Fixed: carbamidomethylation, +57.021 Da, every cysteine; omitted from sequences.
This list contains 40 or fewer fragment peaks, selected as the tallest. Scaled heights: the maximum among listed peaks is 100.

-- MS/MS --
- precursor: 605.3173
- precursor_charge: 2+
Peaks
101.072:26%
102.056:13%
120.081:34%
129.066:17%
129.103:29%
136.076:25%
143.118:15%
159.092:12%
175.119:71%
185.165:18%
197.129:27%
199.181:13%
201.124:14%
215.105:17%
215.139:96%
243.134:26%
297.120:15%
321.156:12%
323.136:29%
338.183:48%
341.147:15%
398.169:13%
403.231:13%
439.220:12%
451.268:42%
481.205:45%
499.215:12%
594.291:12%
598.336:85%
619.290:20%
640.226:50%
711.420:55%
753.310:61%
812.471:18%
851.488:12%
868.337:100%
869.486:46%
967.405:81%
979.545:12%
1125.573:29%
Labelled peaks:
mz,ion
175.119,y(1)
338.183,y(2)
451.268,y(3)
598.336,y(4)
711.420,y(5)
812.471,y(6)
869.486,y(7)
341.147,b(3)
398.169,b(4)
499.215,b(5)
321.156,y(2)-NH3
851.488,y(7)-H2O
979.545,y(8)-H2O
323.136,b(3)-H2O
481.205,b(5)-H2O
594.291,b(6)-H2O
197.129,TL-H2O internal
215.139,TL internal
101.072,Imm-Q
120.081,Imm-F
136.076,Imm-Y
Ranking:
  [Gln->pyro-Glu]-QTQGTLFIYR - firm
Mods: cyclisation to pyroglutamate on the N-terminus | Chemical formula: C56H84N14O16 | Calculated monoisotopic mass: 1208.6190 Da | Precursor mass error: +0.9 ppm | Share of listed intensity explained: 57% | Bonds covered: 7 of 9 | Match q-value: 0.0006 | Source protein: Translation initiation factor beta propellor-like domain-containing protein (Tb05.6E7.90, Q57UC1) | Position in protein: 224-233 | Neutral mass: 1208.620 Da | Residues the ladder does not order: Q1-Q3

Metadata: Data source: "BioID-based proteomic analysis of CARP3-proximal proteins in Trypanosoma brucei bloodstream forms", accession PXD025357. The sample was obtained from Trypanosoma brucei. Experimental condition: material: cells; time: bloodstream form. Peptides were generated by digestion with trypsin. MS instrument: Q Exactive. Peaks come from MaxQuant's processed lists, in which most multiply charged fragments are given as 1+.